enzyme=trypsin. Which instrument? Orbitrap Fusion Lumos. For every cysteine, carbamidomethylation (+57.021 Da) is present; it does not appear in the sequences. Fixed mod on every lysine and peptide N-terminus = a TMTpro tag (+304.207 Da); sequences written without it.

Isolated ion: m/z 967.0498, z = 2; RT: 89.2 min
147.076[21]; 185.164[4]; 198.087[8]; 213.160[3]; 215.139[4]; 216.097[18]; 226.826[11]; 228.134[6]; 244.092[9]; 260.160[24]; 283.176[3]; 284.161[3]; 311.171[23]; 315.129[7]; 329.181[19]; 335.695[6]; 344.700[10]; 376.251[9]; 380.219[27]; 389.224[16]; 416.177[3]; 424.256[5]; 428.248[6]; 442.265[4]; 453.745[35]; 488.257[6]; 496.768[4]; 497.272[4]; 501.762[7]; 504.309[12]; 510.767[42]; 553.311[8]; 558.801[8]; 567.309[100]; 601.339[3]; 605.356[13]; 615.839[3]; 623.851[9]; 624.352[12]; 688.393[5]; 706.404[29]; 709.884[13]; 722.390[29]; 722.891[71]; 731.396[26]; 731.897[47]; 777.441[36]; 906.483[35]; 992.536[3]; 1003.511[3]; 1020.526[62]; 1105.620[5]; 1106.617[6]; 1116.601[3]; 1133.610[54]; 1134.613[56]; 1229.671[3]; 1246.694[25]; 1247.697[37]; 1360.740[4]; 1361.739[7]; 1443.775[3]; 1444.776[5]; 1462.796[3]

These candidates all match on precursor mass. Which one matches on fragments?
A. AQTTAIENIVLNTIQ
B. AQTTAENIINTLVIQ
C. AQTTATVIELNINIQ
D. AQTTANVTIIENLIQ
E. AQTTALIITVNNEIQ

Option: B; peptide: AQTTAENIINTLVIQ. How many b and y ions match? 9 for A, 12 for B, 8 for C, 7 for D and 7 for E.

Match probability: 99%
Peak assignments: 147.076 y1; 260.160 y2; 376.251 b1; 504.309 b2; 605.356 b3; 706.404 b4; 777.441 b5; 906.483 b6; 1020.526 b7; 1133.610 b8; 1246.694 b9; 1360.740 b10; 688.393 b4-H2O; 1229.671 b9-NH3; 1443.775 b11-H2O; 992.536 a7; 1105.620 a8; 311.171 internal INT-H2O; 315.129 internal AEN; 329.181 internal INT; 416.177 internal TAEN; 428.248 internal NTLV; 442.265 internal IINT; 1106.617 a8 13C; 1134.613 b8 13C; 1247.697 b9 13C; 1361.739 b10 13C